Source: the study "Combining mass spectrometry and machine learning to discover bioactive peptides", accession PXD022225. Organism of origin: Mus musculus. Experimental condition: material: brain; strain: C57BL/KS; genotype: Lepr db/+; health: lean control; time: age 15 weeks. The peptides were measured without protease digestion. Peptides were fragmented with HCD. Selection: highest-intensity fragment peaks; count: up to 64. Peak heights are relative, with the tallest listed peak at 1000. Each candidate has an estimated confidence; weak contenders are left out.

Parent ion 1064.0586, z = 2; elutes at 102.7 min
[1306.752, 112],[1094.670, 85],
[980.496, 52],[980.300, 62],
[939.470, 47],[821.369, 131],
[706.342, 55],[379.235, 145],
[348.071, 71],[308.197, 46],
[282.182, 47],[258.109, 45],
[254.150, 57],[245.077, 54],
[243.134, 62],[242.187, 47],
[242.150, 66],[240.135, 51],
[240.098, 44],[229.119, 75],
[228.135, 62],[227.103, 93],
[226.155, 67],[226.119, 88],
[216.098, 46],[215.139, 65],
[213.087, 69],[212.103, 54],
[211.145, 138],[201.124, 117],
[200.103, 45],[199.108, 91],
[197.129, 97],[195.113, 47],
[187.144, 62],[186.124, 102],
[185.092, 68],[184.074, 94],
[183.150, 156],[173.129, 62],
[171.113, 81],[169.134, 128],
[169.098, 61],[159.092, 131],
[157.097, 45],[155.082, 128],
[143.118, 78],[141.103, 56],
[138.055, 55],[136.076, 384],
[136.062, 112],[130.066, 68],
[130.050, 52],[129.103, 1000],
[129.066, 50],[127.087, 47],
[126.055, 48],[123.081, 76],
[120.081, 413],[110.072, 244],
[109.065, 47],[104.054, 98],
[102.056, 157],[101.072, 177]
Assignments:
  1094.670 y11
  1306.752 y13 +PD
  195.113 b2 +PP
  308.197 b3 +L
  379.235 b4 +A
  706.342 b7 +PDD
  821.369 b8 +D
  101.072 Q immonium
Peptide: PPLAPDDDPDAPAAQLARALL
Probability correct: 90%
Elemental formula: C94H151N25O31
Mass error: +0.9 ppm
Cleavages seen: 6 of 20
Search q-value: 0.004
Taxon: Mus musculus
Precursor neutral mass: 2126.103 Da
Order not shown by the fragments: P5-D7, P9-D10, A11-L21